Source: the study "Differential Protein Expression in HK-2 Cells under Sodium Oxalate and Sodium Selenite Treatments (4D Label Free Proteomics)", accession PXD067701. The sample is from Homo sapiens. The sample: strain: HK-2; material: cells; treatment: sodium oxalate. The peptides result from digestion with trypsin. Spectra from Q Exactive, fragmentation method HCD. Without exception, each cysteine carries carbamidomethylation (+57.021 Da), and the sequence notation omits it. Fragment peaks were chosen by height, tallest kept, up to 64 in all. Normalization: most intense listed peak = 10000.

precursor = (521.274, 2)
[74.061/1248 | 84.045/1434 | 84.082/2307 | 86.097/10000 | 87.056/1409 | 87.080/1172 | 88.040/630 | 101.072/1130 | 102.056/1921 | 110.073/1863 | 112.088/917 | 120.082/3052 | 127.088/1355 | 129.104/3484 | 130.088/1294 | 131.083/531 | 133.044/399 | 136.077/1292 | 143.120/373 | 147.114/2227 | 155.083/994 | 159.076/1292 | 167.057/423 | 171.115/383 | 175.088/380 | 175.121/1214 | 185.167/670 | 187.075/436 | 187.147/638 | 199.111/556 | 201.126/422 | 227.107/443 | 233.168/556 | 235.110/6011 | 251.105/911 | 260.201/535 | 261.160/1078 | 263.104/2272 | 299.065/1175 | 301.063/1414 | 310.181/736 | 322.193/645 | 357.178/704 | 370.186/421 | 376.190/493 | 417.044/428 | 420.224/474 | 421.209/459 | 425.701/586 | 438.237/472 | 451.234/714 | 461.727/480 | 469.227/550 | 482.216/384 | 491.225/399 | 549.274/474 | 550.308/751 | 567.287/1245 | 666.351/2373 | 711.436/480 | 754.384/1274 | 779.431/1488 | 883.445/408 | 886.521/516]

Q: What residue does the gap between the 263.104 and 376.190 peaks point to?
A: Delta = 113.086; match: leucine or isoleucine (L/I) (residue mass 113.084).

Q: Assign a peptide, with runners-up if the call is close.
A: DFIVEQYK (0.99)

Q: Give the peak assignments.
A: [(84.045, "Imm-E-H2O"), (84.082, "Imm-K-NH3"), (86.097, "Imm-L/I"), (88.040, "a1"), (101.072, "Imm-Q"), (102.056, "Imm-E"), (120.082, "Imm-F"), (129.104, "y1-H2O"), (130.088, "y1-NH3"), (136.077, "Imm-Y"), (147.114, "y1"), (233.168, "int. FI-CO"), (235.110, "a2"), (261.160, "int. FI"), (263.104, "b2"), (310.181, "y2"), (357.178, "int. VEQ"), (376.190, "b3"), (421.209, "y3-NH3"), (438.237, "y3"), (549.274, "y4-H2O"), (567.287, "y4"), (666.351, "y5"), (779.431, "y6")]

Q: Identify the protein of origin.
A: DNA replication licensing factor MCM6 (MCM6, Q14566), residues 592 to 599.

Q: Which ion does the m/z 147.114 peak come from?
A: The peak at m/z 147.114 is the ion y1, which here means the last residue (K), charge 1+.

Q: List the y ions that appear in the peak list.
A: y1, y2, y3, y4, y5 and y6.